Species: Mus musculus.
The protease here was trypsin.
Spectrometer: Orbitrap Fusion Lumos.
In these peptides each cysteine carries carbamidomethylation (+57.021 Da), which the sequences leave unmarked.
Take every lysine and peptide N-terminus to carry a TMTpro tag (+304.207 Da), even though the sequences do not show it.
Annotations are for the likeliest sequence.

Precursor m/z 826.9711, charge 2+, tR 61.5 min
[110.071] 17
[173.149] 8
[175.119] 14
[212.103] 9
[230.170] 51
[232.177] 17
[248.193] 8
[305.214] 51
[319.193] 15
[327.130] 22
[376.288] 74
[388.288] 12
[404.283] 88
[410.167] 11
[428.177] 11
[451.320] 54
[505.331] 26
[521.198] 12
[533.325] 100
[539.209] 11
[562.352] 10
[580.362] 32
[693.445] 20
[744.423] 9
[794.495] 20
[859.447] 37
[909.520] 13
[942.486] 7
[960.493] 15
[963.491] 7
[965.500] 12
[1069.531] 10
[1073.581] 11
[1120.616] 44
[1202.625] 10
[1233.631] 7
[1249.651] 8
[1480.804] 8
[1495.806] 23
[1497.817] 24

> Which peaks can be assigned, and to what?
y1 = 451.32, y2 = 580.36, y3 = 693.45, y4 = 794.50, y5 = 909.52, y7 = 1120.62, y8 = 1249.65, b1 = 404.28, b2 = 533.33, b4 = 744.42, b5 = 859.45, b6 = 960.49, b7 = 1073.58, b8 = 1202.63, y2-H2O = 562.35, b6-H2O = 942.49, a1 = 376.29, a2 = 505.33, internal PN = 212.10, internal PND = 327.13, internal PNDT = 428.18, intact tag = 305.21

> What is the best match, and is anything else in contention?
  VEPNDTLEK, 0.99

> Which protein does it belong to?
Ceramide synthase 5 (Cers5, Q9D6K9), residues 86 to 94.

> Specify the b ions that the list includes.
b1, b2, b4, b5, b6, b7 and b8.